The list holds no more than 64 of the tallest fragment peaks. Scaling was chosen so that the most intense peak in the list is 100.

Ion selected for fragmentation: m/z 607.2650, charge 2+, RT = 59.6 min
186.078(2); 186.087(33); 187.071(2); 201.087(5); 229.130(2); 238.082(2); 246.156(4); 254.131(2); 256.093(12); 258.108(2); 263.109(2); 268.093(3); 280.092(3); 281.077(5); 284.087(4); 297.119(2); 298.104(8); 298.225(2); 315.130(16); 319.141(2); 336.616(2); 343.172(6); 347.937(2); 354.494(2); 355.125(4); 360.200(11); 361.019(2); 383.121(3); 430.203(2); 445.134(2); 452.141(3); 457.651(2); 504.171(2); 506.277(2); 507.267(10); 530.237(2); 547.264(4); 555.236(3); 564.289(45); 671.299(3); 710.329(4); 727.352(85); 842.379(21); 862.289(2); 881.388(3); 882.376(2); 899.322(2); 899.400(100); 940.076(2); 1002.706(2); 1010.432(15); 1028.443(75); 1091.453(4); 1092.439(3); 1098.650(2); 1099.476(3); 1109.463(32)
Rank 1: NAEGDYGFNAR (high, 99%)
PTMs: none
Elemental formula: C51H72N16O19
Error: -0.4 ppm
Matched intensity: 80%
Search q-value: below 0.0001
Source protein: Chaperonin GroEL (groEL, Q8KF02)
Residues: 472-482
Taxon: Chlorobaculum tepidum
Order not fixed by the main ion series: A10-R11
Interpreted peaks:
| m/z | ion |
|---|---|
| 186.087 | b2 |
| 187.071 | internal EG |
| 201.087 | internal AE |
| 229.130 | y2-NH3 |
| 246.156 | y2 |
| 258.108 | internal AEG |
| 297.119 | b3-H2O |
| 298.104 | b3-NH3 |
| 315.130 | b3 |
| 319.141 | internal GFN |
| 343.172 | y3-NH3 |
| 355.125 | b4-NH3 |
| 360.200 | y3 |
| 507.267 | y4 |
| 547.264 | y5-NH3 |
| 564.289 | y5 |
| 710.329 | y6-NH3 |
| 727.352 | y6 |
| 842.379 | y7 |
| 881.388 | y8-H2O |
| 882.376 | y8-NH3 |
| 899.400 | y8 |
| 1010.432 | y9-H2O |
| 1028.443 | y9 |
| 1099.476 | y10 |

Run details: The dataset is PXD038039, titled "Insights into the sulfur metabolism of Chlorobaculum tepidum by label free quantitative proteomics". Source species: Chlorobaculum tepidum TLS. Recorded for this sample: material: whole cell lysate; time: 40 hours post incubation. Peptides were produced with trypsin as the protease. Fragmentation | HCD.